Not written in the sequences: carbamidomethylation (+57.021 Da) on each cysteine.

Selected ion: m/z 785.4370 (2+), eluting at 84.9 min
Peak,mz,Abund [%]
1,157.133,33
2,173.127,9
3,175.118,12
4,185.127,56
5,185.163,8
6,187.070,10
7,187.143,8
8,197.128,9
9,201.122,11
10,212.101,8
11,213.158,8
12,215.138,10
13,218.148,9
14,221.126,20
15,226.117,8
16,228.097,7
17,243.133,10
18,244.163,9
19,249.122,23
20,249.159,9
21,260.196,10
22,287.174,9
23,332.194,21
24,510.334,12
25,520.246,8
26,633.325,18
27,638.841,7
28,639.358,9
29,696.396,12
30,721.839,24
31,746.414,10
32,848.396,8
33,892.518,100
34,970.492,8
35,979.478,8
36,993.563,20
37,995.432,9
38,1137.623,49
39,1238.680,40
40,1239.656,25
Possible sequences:
- IAFTGSTPVGEHILK - 0.99
Modified residues: none
Monoisotopic mass: 1568.8562 Da
Explained intensity: 62%
Bond coverage: 8 of 14
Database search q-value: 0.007
Measured neutral mass: 1568.859 Da
Order not shown by the fragments: I1-A2, G5-S6, P8-V9, G10-E11, H12-I13, L14-K15
Fragment matches: y_2 at 260.20 | y_4 at 510.33 | y_6 at 696.40 | y_8 at 892.52 | y_9 at 993.56 | y_11 at 1137.62 | y_12 at 1238.68 | b_2 at 185.13 | b_3 at 332.19 | a_2 at 157.13 | internal GE at 187.07 | internal PV at 197.13 | internal FT-CO at 221.13 | internal FT at 249.12 | internal PVGEH at 520.25

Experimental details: The enzyme used for digestion was trypsin. Instrument of acquisition: Q Exactive.